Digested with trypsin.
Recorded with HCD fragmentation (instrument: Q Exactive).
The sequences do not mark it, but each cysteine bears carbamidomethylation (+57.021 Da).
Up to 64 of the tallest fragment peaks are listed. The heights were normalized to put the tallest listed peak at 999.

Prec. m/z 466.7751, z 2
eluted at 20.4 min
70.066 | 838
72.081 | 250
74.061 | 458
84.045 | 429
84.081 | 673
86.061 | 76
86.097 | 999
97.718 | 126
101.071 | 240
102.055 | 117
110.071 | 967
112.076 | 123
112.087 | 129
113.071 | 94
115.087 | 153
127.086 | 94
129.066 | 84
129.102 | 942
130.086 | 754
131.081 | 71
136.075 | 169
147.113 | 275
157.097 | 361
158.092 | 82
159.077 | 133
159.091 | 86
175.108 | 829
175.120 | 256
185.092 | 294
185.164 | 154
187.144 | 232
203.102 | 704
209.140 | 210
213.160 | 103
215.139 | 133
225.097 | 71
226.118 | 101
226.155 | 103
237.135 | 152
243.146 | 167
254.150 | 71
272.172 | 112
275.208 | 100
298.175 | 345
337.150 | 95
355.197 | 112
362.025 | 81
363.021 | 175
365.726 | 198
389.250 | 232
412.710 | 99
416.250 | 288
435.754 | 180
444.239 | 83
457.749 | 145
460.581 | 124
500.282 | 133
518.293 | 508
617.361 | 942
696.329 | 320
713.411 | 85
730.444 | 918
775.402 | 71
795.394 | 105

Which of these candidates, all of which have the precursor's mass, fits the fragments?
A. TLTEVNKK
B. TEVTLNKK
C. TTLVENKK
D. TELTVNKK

Answer: C
Looking at matched b and y ions, we get 6 for A, 4 for B, 9 for C and 4 for D.

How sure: 99%
Identified fragments: 86.097 (L/I immonium), 129.102 (y1-H2O), 617.361 (y5), 730.444 (y6), 175.108 (a2), 130.086 (y1-NH3), 203.102 (b2), 84.081 (K-NH3 immonium), 518.293 (y4), 74.061 (a1), 84.045 (E-H2O immonium), 298.175 (b3-H2O), 185.092 (b2-H2O), 416.250 (y7^2), 147.113 (y1), 72.081 (V immonium), 389.250 (y3), 187.144 (internal-TL-CO), 365.726 (y6^2), 243.146 (internal-NK), 185.164 (internal-LV-CO), 500.282 (y4-H2O), 215.139 (internal-TL), 102.055 (E immonium), 213.160 (internal-LV), 275.208 (y2), 713.411 (y6-NH3)